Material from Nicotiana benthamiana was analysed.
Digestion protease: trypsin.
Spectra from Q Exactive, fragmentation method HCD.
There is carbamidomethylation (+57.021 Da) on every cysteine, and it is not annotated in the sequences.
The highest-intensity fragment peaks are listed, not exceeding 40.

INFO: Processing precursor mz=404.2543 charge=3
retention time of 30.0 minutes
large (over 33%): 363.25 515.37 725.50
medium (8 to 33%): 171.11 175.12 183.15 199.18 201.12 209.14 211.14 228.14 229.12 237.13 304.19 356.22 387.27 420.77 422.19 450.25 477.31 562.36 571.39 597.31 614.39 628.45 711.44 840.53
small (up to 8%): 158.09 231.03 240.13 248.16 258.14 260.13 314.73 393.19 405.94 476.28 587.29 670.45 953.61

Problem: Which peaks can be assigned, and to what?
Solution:
175.12 y1+ +R
387.27 y3+ +VI
515.37 y4+ +K
628.45 y5+ +L
314.73 y5++
725.50 y6+ +P
363.25 y6++
840.53 y7+ +D
420.77 y7++
953.61 y8+ +I
477.31 y8++
562.36 y10++ +GI
258.14 b3+ +SGI
158.09 y1-NH3+
240.13 b3-H2O+
171.11 GI internal
183.15 PL-CO internal
201.12 ID-CO internal
211.14 PL internal
229.12 ID internal

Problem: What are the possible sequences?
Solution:
- SGIIDPLKVIR (99%)

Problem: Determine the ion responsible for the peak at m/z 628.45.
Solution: m/z 628.45 is labelled y5+, which refers to the last 5 residues (LKVIR), charge 1+.

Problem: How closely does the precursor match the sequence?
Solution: The theoretical value, m/z 404.2554, yields a relative error of -2.8 ppm.